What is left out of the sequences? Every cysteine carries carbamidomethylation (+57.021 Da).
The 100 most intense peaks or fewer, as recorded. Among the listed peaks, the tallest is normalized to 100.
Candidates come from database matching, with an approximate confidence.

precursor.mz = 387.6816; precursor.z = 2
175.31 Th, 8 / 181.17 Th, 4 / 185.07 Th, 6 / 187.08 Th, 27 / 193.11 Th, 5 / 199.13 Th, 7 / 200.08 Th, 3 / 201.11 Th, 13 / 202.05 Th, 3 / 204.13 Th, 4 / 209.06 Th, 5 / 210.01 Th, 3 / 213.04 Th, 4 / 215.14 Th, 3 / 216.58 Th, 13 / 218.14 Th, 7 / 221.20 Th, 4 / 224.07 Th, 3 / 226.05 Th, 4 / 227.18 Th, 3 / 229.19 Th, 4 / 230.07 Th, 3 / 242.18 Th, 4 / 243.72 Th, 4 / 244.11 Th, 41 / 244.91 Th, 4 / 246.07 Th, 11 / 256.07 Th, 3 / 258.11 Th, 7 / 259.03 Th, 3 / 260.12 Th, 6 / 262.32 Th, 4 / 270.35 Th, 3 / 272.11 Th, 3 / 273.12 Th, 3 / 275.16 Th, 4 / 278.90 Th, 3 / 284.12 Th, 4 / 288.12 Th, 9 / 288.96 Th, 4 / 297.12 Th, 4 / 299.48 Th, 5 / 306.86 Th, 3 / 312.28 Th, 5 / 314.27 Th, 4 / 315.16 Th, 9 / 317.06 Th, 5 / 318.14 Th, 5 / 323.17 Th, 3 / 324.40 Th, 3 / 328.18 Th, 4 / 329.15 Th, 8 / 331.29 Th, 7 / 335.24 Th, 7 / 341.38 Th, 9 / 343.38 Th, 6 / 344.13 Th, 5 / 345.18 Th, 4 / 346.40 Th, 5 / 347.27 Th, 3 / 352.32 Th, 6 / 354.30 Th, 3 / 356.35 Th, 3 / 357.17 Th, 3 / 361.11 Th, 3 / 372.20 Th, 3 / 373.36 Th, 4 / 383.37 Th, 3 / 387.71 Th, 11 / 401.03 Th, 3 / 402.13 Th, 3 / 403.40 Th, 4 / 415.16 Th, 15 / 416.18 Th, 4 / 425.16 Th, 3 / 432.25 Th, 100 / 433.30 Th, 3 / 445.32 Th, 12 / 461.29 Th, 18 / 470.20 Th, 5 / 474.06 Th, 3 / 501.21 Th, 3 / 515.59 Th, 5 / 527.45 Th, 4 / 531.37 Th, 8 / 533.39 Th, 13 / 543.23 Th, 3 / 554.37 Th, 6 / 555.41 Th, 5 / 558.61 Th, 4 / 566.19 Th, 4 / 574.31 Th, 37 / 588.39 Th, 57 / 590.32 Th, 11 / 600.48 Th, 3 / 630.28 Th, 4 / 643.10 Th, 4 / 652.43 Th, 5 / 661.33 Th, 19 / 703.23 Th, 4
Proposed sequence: DAGVPCR [98%]
Mods: only the fixed ones | Elemental formula: C30H51N11O11S | Monoisotopic mass: 773.3490 Da | Precursor error: -0.5 ppm | Share of listed intensity explained: 35% | Backbone bonds with an ion: 5 of 6 | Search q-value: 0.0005 | Organism: Mus musculus | Observed mass: 773.349 Da | Residues the ladder does not order: D1-A2
Assignments: y3 at 432.25; y5 at 588.39; b3 at 244.11; b2 at 187.08; y3-NH3 at 415.16; y1 at 175.31; y4 at 531.37; y2 at 335.24; y3-NH3+i at 416.18; y3+i at 433.30

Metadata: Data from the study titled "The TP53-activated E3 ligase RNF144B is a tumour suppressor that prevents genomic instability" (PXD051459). Sample: Mus musculus. Sample conditions: material: oncogene-expressing (E1A, HRas G12V) mouse embryonic fibroblasts; genotype: Rnf144b knockdown (shRNA); medium: DMEM with 10% FBS. Proteins were subjected to digestion with trypsin. The measurements used Orbitrap Eclipse as the mass spectrometer and HCD for fragmentation. Expect fragment mass errors of up to 0.5 m/z.